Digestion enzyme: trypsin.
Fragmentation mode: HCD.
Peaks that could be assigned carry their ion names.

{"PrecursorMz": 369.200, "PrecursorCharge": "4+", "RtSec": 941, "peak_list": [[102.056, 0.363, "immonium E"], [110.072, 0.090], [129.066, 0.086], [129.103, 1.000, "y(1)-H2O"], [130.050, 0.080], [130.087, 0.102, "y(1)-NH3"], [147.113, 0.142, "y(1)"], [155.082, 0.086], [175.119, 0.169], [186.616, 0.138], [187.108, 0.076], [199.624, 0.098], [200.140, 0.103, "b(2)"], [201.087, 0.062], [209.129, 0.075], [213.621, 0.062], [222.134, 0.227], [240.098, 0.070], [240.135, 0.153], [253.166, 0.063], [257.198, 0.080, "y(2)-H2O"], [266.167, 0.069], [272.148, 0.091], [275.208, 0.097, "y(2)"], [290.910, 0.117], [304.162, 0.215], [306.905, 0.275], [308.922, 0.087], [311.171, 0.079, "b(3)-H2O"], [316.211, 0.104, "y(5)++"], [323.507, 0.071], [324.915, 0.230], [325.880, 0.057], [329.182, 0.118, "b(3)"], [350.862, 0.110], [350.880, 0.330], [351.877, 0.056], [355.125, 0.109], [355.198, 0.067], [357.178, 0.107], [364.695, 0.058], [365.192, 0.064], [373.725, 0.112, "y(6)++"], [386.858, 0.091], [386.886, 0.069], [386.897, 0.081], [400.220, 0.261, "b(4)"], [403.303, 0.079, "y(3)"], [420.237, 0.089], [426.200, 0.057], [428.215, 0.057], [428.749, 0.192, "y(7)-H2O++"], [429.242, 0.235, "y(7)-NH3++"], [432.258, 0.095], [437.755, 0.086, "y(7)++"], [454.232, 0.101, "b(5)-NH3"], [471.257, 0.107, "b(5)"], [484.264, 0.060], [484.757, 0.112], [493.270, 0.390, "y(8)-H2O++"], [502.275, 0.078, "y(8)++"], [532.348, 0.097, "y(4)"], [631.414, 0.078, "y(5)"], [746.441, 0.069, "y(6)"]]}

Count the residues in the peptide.
It contains 13 residues.

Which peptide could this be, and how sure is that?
{"AKEAAEQDVEKKK": "90%"}